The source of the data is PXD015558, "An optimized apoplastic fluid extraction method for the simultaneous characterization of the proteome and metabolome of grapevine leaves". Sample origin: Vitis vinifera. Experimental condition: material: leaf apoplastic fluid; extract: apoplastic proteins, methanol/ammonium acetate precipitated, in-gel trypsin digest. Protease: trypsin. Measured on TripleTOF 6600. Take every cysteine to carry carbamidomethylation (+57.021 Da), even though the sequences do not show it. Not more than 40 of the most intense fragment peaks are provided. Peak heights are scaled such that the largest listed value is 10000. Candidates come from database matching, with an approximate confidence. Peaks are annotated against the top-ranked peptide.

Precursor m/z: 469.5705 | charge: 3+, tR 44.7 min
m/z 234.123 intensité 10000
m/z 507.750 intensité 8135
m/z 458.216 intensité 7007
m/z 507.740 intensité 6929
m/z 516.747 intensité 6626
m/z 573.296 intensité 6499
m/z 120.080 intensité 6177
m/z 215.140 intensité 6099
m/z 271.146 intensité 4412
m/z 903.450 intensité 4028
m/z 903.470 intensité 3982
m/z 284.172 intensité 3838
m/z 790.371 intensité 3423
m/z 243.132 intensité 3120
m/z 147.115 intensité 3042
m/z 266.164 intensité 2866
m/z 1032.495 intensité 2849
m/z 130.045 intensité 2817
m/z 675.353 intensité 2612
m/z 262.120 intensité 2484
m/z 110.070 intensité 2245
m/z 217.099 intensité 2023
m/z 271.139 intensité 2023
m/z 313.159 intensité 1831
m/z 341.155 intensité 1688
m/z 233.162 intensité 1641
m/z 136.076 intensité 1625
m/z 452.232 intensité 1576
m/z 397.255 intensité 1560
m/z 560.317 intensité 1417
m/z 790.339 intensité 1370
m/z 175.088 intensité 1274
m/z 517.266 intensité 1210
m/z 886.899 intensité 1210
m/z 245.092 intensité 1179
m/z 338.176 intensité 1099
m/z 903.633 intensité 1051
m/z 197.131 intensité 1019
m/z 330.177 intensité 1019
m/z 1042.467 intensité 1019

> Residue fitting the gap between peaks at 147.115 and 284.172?
Observed 137.057, residue mass 137.059, matched to histidine (H).

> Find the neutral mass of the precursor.
Result 1405.690 Da; calc: (m/z − 1.00728) × 3.

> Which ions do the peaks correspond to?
{"234.123": "a2", "507.750": "y8-H2O^2", "516.747": "y8^2", "573.296": "y9^2", "120.080": "immonium F", "215.140": "internal IE-CO", "903.450": "y7", "284.172": "y2", "790.371": "y6", "243.132": "internal IE", "147.115": "y1", "266.164": "y2-H2O", "1032.495": "y8", "675.353": "y5", "262.120": "b2", "110.070": "immonium H", "136.076": "immonium Y", "452.232": "y7^2", "397.255": "y3", "560.317": "y4", "245.092": "b2-NH3", "338.176": "y5^2"}

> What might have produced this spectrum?
NFIELDDYIHK (confidence 0.99)